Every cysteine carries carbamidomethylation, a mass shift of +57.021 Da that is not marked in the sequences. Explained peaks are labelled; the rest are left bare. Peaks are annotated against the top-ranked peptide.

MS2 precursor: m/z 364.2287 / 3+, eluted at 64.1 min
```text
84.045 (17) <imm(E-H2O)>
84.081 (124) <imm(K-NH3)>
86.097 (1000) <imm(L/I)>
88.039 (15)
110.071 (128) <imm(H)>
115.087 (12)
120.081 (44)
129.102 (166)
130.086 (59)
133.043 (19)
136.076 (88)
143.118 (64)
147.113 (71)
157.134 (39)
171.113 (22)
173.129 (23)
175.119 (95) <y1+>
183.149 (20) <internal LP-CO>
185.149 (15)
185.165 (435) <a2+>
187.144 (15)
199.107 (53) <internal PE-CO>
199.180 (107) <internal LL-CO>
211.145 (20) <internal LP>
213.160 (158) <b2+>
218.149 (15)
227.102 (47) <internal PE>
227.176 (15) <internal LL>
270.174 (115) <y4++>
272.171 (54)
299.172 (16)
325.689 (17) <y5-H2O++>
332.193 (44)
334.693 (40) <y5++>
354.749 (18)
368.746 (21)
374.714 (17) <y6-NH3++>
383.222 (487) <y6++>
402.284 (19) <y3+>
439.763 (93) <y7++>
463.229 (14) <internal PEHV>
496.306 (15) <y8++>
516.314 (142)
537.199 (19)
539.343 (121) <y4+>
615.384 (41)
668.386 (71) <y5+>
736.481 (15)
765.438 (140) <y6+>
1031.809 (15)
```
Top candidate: VLLPEHVKR
Probability correct: 99%
Molecular formula: C50H87N15O12
Theoretical neutral mass: 1089.6659 Da
Error: -1.5 ppm
Explained intensity: 76%
Protein: Dolichyl-diphosphooligosaccharide--protein glycosyltransferase subunit 1 (ribo-1, Q9GZH4)
Taxon: Caenorhabditis elegans

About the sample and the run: Taxonomy: Caenorhabditis elegans. Experimental condition: material: whole animals, neuronal proteins labelled by TurboID; genotype: pan-neuronal pkc-1(A160E) gain of function; pan-neuronal TurboID; time: young adult; extract: streptavidin-enriched proteins, total peptides. Peptides were produced with trypsin as the protease. Instrument: Q Exactive HF, HCD.